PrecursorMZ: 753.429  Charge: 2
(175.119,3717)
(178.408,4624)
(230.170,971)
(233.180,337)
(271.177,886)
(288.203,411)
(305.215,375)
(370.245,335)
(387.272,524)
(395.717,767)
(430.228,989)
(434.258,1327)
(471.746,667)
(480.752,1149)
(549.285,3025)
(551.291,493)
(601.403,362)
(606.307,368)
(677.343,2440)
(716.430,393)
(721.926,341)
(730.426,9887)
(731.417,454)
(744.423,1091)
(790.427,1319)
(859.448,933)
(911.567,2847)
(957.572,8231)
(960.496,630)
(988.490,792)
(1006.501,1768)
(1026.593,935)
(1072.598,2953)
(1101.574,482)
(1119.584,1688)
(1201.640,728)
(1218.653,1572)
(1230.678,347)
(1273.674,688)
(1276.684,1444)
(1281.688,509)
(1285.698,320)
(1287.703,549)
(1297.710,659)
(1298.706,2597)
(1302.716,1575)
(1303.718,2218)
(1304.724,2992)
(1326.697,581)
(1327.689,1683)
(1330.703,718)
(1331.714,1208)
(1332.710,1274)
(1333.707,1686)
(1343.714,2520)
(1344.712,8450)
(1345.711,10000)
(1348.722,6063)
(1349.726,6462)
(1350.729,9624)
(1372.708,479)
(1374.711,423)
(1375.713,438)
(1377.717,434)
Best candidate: [+304.2071]-EDGAIS[+27.9949]TIVLR
Reliability: low, 60%
Lower-ranked matches: [+304.2071]-EDGAIST[+27.9949]IVLR (very low, 30%)
Positional isomers that this scan does not fully resolve.
Protein: T-complex protein 1 subunit theta (CCT8, P50990)
Residues: 368-378
Protein's organism: Homo sapiens
Precursor neutral mass: 1504.843 Da
Annotation for the leading candidate: y(9) 957.572; y(1) 175.119; b(2) 549.285; y(10) 1072.598; b(4) 677.343; b(7) 1006.501; b(8) 1119.584; b(9) 1218.653; b(1) 434.258; b(5) 790.427; precursor-H2O 2+ 744.423; y(2)-NH3 271.177; b(7)-H2O 988.490; y(3) 387.272; b(8)-H2O 1101.574; y(2) 288.203; y(6) 716.430; cleaved tag 305.215; b(3) 606.307; y(5) 601.403; y(3)-NH3 370.245

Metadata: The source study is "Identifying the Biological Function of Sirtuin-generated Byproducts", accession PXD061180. organism=Homo sapiens. Experimental condition: strain: HCT116; material: cell lysate; extract: soluble fraction after 48-58 °C heat gradient; multiplexed treatments: water control, O-acetyl-ADP-ribose, ADP-ribose, nicotinamide, NAD, AMP (1 mM each). The proteins had been digested by trypsin. The fragmentation method was HCD, and the measurements were made on Orbitrap Fusion Lumos.